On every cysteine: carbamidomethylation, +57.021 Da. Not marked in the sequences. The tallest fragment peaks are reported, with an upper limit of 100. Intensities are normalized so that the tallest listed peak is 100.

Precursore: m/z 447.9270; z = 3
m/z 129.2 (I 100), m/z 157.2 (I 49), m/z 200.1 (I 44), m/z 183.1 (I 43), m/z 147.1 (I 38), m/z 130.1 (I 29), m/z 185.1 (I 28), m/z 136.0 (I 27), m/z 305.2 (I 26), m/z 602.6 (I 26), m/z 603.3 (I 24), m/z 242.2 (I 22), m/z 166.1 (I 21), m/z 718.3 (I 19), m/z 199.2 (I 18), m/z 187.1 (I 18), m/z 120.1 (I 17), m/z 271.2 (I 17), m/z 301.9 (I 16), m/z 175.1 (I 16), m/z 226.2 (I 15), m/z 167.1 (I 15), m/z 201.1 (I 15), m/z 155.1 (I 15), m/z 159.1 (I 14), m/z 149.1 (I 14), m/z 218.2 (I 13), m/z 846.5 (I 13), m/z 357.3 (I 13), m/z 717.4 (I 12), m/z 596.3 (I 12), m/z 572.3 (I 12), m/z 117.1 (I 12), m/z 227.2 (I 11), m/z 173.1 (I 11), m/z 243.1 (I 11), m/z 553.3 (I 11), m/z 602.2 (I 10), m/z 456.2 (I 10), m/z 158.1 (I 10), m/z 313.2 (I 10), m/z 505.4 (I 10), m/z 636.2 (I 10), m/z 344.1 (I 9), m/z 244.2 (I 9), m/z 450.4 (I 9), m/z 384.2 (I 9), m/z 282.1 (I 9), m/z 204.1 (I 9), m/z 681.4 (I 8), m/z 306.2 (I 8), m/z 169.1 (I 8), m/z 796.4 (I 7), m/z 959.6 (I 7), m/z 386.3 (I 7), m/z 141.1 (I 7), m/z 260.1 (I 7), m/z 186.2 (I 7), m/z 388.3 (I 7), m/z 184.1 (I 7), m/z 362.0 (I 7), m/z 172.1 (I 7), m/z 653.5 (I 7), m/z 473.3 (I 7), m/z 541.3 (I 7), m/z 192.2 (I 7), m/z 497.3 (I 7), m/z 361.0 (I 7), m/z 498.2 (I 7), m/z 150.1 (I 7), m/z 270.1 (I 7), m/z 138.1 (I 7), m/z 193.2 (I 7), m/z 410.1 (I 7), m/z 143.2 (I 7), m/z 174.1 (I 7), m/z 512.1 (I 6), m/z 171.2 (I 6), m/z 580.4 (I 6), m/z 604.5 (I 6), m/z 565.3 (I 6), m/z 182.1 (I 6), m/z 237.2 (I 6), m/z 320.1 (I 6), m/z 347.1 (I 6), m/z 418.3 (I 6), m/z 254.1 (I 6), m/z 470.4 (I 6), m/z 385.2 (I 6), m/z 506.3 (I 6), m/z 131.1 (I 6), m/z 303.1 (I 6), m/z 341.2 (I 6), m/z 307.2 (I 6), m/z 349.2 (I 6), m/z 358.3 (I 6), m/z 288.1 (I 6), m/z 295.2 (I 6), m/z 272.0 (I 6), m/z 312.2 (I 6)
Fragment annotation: 147.1: y1 +K | 717.4: y7 | 572.3: y11 2+ | 636.2: y12 2+ +Q | 200.1: b2 +AQ | 157.2: b3 2+ +I | 505.4: b10 2+ | 129.2: y1-H2O | 183.1: b2-NH3 | 172.1: a2 | 313.2: b3 or b6 2+ | 384.2: b4 or b8 2+
ID: AQIAQIAALEVSK [confident]
PTMs: none
Formula: C59H104N16O19
Calculated monoisotopic mass: 1340.7664 Da
Error: -5.4 ppm
Explained intensity: 27%
Backbone bonds with an ion: 6 of 12
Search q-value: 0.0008
Organism: Prymnesium parvum
Precursor neutral mass: 1340.759 Da

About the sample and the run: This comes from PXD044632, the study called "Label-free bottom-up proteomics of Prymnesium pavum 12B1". The sample originates from Prymnesium parvum. Sample details: strain: 12B1; material: lyophilized cell pellet; extract: tryptic peptides (urea/SDS lysate). Proteolysis was carried out with trypsin. MS/MS on Orbitrap Fusion, fragmentation by HCD. MS2 resolution: low (0.5 m/z tolerance).